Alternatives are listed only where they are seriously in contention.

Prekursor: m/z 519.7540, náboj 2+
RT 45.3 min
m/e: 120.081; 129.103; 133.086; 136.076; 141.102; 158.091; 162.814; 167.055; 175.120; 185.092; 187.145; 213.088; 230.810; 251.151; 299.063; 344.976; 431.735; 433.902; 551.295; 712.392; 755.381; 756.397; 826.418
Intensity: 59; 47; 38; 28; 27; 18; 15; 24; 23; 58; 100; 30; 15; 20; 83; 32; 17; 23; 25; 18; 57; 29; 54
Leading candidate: DPAGFFQTR
How sure: 0.99
Formula: C47H67N13O14 | Theoretical neutral mass: 1037.4930 Da | Mass error: +0.4 ppm | Bond coverage: 4 of 8
Peaks accounted for: imm F 120.08, a2 185.09, y6 755.38, y7 826.42, b2 213.09, y4 551.30, y1 175.12, y1-NH3 158.09

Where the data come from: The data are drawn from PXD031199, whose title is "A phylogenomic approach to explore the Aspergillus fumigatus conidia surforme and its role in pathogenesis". Recorded for this sample: material: conidial surface peptides (trypsin shaving); medium: potato dextrose agar. Digestion was done with trypsin. MS instrument: Q Exactive HF.